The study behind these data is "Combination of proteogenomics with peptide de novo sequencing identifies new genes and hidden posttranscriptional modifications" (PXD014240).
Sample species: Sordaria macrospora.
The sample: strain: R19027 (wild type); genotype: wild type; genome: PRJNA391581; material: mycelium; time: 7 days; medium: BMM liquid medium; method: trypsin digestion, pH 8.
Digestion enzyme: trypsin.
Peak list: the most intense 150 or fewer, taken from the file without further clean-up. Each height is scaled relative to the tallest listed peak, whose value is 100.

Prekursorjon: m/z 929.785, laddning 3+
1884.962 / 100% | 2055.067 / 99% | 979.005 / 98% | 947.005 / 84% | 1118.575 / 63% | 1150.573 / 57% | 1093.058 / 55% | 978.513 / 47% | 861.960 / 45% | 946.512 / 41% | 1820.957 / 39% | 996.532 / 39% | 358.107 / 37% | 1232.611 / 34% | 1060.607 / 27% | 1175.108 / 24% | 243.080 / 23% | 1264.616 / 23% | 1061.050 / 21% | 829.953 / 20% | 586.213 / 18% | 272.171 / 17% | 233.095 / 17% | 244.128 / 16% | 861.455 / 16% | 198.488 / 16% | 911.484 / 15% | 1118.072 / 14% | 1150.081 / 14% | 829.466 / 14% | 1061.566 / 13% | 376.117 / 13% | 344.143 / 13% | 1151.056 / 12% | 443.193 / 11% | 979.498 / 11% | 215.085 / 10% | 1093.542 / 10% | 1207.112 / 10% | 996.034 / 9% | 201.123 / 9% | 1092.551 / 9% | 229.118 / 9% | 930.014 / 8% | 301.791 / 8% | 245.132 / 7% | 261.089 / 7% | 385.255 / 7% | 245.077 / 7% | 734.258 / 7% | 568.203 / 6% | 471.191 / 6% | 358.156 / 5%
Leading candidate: EMDLDEVAYGFLTVANETM[Oxidation]TRPIR (0.90)
Modifications: oxidation on M19
Bond coverage: 9 of 23
Species: Sordaria macrospora
Observed mass: 2786.333 Da
Marked peaks:
y3: 385.255
y15^2: 861.455
y16: 1884.962
y17^2: 978.513
y18: 2055.067
y19^2: 1092.551
y20^2: 1150.081
b2: 261.089
b3: 376.117
y16-CH4SO: 1820.957
y20-CH4SO^2: 1118.072
b2-H2O: 243.080
b3-H2O: 358.107
b4-H2O: 471.191
b5-H2O: 586.213
a2: 233.095
internal DLD: 344.143